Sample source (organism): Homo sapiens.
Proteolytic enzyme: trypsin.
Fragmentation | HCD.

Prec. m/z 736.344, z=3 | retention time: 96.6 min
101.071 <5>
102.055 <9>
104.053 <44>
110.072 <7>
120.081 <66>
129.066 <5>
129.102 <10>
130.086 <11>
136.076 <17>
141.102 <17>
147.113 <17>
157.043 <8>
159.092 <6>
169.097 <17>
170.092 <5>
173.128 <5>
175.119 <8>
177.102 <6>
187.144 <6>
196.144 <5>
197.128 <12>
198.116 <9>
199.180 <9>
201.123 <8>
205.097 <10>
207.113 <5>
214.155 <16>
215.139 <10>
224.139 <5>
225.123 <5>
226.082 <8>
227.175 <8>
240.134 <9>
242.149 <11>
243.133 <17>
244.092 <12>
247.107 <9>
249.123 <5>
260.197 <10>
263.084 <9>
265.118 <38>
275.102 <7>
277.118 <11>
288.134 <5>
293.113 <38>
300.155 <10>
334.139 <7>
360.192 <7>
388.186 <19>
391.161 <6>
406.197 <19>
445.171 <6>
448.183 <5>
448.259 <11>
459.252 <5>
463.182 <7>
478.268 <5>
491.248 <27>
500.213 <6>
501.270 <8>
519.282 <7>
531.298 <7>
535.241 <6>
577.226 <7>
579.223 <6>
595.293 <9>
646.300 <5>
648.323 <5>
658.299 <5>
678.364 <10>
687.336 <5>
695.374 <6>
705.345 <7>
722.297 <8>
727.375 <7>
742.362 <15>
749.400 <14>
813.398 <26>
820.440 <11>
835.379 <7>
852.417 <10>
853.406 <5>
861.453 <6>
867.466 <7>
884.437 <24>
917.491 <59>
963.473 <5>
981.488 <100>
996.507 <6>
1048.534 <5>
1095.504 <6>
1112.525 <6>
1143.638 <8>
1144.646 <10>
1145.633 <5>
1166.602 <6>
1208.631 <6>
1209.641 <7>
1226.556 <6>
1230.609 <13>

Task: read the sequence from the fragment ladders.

The precursor, m/z 736.344 with charge state 3+, has neutral mass 2206.010 Da.

y series | from C-terminus | start H2O + H+ (19.018):
y1 147.113: +128.095 = K
y2 260.197: +113.084 = L/I
y4 448.259: +188.062 = perhaps G + M, or S + T (order unknown)
y5 595.293: +147.034 = M(+15.99)
y6 742.362: +147.069 = F
y7 813.398: +71.036 = A
y8 884.437: +71.039 = A
y9 981.488: +97.051 = P
y10 1112.525: +131.037 = M
MH+ minus the last y ion: 1094.49 = an unread stretch

b ions, from the N-terminus, starting at a proton (1.007):
b2 293.113: +292.106 = perhaps E + Y (order unknown)
b3 406.197: +113.084 = L/I
b4 519.282: +113.085 = L/I
b5 648.323: +129.041 = E
b6 705.345: +57.022 = G
b7 852.417: +147.072 = F
b9 1095.504: +243.087 = perhaps D + Q, or E + N, or G + W (order unknown)

That gives <gap 292.106>LLEGF<gap 243.087>MPAAFM(+15.99)<gap 188.062>LK; these steps do not settle the rest. Any L could be I.

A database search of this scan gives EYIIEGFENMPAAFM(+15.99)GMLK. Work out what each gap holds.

292.106: EY, 292.106 by calculation
243.087: EN, 243.086 by calculation
188.062: GM, 188.062 by calculation
Its calculated mass is 2206.015 Da, and the precursor gives 2206.010.

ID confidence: 95%
Fragment assignments: y1 147.113, y2 260.197, y4 448.259, y5 595.293, y6 742.362, y7 813.398, y8 884.437, y9 981.488, y9^2 491.248, y10 1112.525, b2 293.113, b3 406.197, b4 519.282, b5 648.323, b6 705.345, b7 852.417, b9 1095.504, y1-H2O 129.102, y1-NH3 130.086, y5-CH4SO 531.298, y6-CH4SO 678.364, y7-CH4SO 749.400, y8-CH4SO 820.440, y9-CH4SO 917.491, y9-CH4SO^2 459.252, y10-CH4SO 1048.534, b2-H2O 275.102, b3-H2O 388.186, b4-H2O 501.270, b6-H2O 687.336, a1 102.055, a2 265.118, int PA-CO 141.102, int PA 169.097, int GF-CO 177.102, int II-CO 199.180, int GF 205.097, int IE-CO 215.139, int IE-H2O 225.123, int EN-H2O 226.082, int II 227.175, int PAA 240.134, int IE 243.133, int EN 244.092, int FE-CO 249.123, int FE 277.118, int IEG 300.155, int EGF 334.139, int FEN 391.161, int GFEN 448.183, int EGFE 463.182, imm M 104.053, imm F 120.081, imm Y 136.076